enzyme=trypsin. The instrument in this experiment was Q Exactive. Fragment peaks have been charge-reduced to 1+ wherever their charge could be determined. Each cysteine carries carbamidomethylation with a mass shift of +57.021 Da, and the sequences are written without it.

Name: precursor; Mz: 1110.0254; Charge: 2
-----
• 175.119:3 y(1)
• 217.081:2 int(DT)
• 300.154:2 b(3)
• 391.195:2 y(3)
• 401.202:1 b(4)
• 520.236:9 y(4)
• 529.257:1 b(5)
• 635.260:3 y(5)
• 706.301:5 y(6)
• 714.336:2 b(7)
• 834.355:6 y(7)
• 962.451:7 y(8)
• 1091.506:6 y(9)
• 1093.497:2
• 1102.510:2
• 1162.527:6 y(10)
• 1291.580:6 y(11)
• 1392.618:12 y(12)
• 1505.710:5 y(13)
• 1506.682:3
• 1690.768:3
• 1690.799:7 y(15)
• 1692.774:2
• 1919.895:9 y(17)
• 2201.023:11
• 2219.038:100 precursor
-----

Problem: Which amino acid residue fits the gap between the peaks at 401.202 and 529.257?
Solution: Subtraction gives 128.055, which matches the residue mass of glutamine (Q) (128.059).

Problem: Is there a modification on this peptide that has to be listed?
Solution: No reportable modification.

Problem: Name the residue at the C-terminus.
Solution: R, arginine.

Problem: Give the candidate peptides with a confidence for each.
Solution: LADTQGQLTEAEKQADESER, probability 0.99